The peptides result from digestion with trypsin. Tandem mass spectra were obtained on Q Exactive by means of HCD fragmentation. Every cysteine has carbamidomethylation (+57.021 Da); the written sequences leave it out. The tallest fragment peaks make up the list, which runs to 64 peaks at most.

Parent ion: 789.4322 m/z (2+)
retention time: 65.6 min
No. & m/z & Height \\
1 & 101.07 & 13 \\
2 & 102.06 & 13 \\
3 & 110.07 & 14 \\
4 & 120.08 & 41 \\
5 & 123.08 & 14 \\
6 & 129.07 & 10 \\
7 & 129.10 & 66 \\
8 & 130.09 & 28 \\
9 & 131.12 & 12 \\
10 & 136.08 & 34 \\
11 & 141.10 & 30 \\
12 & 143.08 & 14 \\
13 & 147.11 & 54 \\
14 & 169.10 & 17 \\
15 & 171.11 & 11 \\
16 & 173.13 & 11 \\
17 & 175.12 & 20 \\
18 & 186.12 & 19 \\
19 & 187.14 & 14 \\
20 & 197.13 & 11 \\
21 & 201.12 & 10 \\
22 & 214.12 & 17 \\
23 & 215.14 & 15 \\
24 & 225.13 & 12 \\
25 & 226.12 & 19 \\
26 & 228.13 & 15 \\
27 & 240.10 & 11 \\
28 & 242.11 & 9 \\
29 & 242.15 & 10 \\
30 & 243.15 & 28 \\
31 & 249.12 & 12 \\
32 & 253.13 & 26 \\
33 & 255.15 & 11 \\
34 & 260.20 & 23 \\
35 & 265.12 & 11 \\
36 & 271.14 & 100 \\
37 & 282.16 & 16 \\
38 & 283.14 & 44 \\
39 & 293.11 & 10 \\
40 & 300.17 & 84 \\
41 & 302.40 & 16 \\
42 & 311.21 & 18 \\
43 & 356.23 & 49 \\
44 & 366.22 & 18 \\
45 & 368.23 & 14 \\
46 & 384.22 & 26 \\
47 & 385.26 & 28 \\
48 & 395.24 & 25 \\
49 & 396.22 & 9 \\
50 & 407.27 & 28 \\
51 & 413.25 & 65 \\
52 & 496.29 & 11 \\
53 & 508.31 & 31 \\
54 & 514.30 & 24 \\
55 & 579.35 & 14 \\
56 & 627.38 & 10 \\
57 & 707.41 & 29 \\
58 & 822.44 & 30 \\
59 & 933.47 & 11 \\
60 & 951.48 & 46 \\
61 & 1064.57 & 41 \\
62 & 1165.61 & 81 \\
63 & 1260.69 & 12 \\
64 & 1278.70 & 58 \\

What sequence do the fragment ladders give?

A neutral mass of 1576.850 Da follows from the precursor at m/z 789.4322 with charge 2+.

From the C-terminus, the y series, with water plus one proton (19.018) as its origin:
y1 147.11: +128.09 = K
y2 260.20: +113.09 = L/I
y3 407.27: +147.07 = F
y4 508.31: +101.04 = T
y5 579.35: +71.04 = A
y6 707.41: +128.06 = Q
y7 822.44: +115.03 = D
y8 951.48: +129.04 = E
y9 1064.57: +113.09 = L/I
y10 1165.61: +101.04 = T
y11 1278.70: +113.09 = L/I
Beyond the last y ion, up to the whole peptide (MH+): 299.16 = a mass that would fit L/I + W

Starting from a proton (1.007), the b series reads from the N-terminus:
b2 300.17: +299.16 = a mass that would fit L/I + W
b3 413.25: +113.08 = L/I
b4 514.30: +101.05 = T
b5 627.38: +113.08 = L/I

The steps fix (299.16 Da)LTLEDQATFLK, where a mass stands for residues that they leave open. Read L as L or I.

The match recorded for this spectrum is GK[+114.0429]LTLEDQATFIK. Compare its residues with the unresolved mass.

The gap of 299.16 is GK[+114.0429], calculated 299.159.
The peptide's calculated mass is 1576.846 Da.

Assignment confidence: 0.99
Peak assignments:
  147.11 y1+
  260.20 y2+
  407.27 y3+
  508.31 y4+
  579.35 y5+
  707.41 y6+
  822.44 y7+
  951.48 y8+
  1064.57 y9+
  1165.61 y10+
  1278.70 y11+
  300.17 b2+
  413.25 b3+
  514.30 b4+
  627.38 b5+
  129.10 y1-H2O+
  130.09 y1-NH3+
  933.47 y8-H2O+
  1260.69 y11-H2O+
  282.16 b2-H2O+
  283.14 b2-NH3+
  395.24 b3-H2O+
  396.22 b3-NH3+
  496.29 b4-H2O+
  385.26 a3+
  187.14 int. LT-CO
  197.13 int. LT-H2O
  215.14 int. LT
  249.12 int. TF
  356.23 int. K[+114.0429]L
  101.07 Q immonium
  102.06 E immonium
  120.08 F immonium